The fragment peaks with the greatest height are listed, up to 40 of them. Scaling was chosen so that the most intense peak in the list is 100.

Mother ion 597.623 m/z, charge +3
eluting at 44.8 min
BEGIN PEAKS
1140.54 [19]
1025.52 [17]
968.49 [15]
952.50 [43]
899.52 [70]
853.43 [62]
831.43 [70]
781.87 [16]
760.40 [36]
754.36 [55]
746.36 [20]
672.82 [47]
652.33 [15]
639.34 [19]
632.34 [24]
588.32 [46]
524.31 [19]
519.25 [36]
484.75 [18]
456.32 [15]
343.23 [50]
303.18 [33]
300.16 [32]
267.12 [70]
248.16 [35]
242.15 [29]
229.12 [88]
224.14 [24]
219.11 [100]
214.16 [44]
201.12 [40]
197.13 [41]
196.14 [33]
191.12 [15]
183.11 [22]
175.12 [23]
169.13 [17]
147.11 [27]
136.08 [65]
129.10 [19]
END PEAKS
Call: LDAFGFDGHAQISEQR
Confidence in the match: 99%
PTMs: none; Molecular formula: C78H115N23O26; Calculated monoisotopic mass: 1789.8384 Da; Cleavages seen: 12 of 15; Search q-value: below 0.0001; Measured neutral mass: 1789.847 Da; Order not fixed by the main ion series: L1-D2, G5-F6, S13-E14
Fragment matches:
| m/z | ion |
|---|---|
| 175.12 | y1 |
| 303.18 | y2 |
| 519.25 | y4 |
| 632.34 | y5 |
| 760.40 | y6 |
| 831.43 | y7 |
| 968.49 | y8 |
| 484.75 | y8(2+) |
| 1025.52 | y9 |
| 1140.54 | y10 |
| 672.82 | y12(2+) |
| 746.36 | y13(2+) |
| 781.87 | y14(2+) |
| 229.12 | b2 |
| 300.16 | b3 |
| 201.12 | a2 |

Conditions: Enzymatic digestion was performed using trypsin. Fragmentation used: HCD.